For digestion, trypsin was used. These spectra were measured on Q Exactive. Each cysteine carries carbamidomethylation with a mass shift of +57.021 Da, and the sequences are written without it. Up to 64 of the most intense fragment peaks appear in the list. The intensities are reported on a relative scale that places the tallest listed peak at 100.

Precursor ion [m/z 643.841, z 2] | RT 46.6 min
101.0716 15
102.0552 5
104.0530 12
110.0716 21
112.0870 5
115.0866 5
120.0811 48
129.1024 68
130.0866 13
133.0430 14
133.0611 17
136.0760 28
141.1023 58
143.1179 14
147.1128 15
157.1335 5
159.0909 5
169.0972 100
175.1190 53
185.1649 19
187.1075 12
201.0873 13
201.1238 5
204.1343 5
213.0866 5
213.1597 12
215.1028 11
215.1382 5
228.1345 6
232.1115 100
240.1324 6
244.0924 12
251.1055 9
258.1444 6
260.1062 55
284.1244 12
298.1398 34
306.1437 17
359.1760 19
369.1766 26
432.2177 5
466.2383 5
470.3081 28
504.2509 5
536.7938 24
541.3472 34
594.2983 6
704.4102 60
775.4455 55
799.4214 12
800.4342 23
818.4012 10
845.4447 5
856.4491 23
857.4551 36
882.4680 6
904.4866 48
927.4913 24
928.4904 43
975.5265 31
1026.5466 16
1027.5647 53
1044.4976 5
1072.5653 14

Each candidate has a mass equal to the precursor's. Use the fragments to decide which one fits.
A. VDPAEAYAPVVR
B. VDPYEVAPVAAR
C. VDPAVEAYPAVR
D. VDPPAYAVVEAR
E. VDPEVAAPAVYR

VDPAEAYAPVVR, option A.

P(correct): 99%
Interpreted peaks: 102.0552 immonium E, 112.0870 immonium R-NH3, 136.0760 immonium Y, 175.1190 y1, 187.1075 a2, 215.1028 b2, 284.1244 internal-DPA, 298.1398 internal-PAE, 306.1437 internal-AYA, 369.1766 internal-PAEA, 470.3081 y4, 536.7938 y10^2+, 541.3472 y5, 704.4102 y6, 775.4455 y7, 904.4866 y8, 975.5265 y9